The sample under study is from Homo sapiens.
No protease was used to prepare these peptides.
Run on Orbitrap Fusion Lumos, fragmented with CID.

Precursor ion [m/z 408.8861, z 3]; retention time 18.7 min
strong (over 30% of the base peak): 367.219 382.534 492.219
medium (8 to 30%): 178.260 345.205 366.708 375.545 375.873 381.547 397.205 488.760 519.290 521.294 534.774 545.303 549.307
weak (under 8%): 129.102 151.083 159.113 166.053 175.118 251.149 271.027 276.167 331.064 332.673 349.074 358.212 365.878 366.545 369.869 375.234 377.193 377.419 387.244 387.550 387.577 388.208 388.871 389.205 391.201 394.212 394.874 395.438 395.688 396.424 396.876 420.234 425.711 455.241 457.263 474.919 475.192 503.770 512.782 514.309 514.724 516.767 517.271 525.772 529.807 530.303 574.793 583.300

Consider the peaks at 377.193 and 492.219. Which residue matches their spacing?
Gap of 115.026 observed, consistent with residue mass 115.027 for aspartate (D).

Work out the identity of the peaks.
y1 = 175.118 | y2 = 276.167 | y3 = 375.234 | y6²⁺ = 367.219 | y9²⁺ = 534.774 | b3 = 377.193 | b4 = 492.219 | b7²⁺ = 425.711 | b9²⁺ = 525.772 | y3-NH3 = 358.212 | y4-NH3 = 514.309 | b4-NH3 = 475.192 | b9-H2O²⁺ = 516.767

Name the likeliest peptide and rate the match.
RGYDTTRVTR
Posterior probability: 99%

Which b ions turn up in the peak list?
b3, b4, b7 and b9.